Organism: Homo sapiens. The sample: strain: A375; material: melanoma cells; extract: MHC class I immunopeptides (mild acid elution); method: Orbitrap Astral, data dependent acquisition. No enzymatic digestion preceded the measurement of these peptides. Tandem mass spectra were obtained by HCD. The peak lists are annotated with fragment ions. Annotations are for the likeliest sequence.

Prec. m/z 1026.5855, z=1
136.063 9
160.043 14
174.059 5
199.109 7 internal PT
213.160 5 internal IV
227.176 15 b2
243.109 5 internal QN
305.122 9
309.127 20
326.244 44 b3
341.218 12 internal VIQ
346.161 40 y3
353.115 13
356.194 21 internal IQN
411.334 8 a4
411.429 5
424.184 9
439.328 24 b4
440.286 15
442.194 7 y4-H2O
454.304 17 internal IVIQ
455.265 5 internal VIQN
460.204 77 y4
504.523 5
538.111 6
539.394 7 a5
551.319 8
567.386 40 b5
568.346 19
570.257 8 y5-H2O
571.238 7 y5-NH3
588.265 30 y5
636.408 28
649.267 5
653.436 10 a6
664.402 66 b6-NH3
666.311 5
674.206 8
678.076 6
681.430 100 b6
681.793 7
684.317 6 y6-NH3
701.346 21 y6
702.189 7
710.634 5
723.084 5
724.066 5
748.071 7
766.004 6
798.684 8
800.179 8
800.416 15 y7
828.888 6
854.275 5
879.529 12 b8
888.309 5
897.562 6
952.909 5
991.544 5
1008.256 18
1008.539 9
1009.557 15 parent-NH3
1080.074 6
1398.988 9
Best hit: LIVIQNPTE
ID confidence: 99%
Mods: none | Theoretical neutral mass: 1025.5757 Da | Precursor mass error: +2.4 ppm | Organism: Homo sapiens | Observed mass: 1025.578 Da